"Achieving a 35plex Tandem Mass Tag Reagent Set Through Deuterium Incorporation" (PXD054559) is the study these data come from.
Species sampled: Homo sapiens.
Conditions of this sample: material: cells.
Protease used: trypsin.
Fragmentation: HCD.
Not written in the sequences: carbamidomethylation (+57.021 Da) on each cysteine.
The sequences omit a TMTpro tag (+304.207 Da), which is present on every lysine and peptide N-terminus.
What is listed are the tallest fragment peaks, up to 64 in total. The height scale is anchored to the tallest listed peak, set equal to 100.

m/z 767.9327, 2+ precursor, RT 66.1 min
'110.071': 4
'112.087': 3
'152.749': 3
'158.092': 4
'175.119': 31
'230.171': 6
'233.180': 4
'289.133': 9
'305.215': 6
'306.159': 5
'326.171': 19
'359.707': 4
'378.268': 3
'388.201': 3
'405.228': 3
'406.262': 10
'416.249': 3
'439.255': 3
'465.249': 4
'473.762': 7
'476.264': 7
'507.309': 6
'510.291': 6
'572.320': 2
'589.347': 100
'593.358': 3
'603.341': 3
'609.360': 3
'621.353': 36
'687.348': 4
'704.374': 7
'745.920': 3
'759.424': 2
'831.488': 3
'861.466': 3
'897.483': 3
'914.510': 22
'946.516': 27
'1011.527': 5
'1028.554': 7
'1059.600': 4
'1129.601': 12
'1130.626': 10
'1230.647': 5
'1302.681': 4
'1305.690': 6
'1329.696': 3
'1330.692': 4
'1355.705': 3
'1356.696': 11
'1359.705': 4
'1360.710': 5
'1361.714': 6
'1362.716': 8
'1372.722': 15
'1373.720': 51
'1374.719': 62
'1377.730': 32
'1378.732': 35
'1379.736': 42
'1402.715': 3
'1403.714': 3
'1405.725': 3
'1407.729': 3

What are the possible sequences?
TTNPLDLAVMR
P(correct): 99%

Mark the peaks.
175.119 y1, 306.159 y2, 405.228 y3, 476.264 y4, 589.347 y5, 704.374 y6, 914.510 y8, 1028.554 y9, 1129.601 y10, 406.262 b1, 507.309 b2, 621.353 b3, 831.488 b5, 946.516 b6, 1059.600 b7, 1130.626 b8, 158.092 y1-NH3, 289.133 y2-NH3, 388.201 y3-NH3, 572.320 y5-NH3, 687.348 y6-NH3, 897.483 y8-NH3, 1011.527 y9-NH3, 603.341 b3-H2O, 378.268 a1, 593.358 a3, 759.424 precursor-NH3++, 326.171 internal PLD, 439.255 internal PLDL, 510.291 internal PLDLA, 609.360 internal PLDLAV, 112.087 Imm-R-NH3, 305.215 intact tag

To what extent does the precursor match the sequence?
From the calculated m/z, 767.9328, an error of -0.1 ppm follows.

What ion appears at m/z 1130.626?
You are looking at b8 at m/z 1130.626, which corresponds to the first 8 residues (TTNPLDLA), charge 1+.

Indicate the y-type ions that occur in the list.
y1, y2, y3, y4, y5, y6, y8, y9 and y10.

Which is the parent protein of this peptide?
Bromodomain adjacent to zinc finger domain protein 2A (BAZ2A, Q9UIF9), residues 1579 to 1589.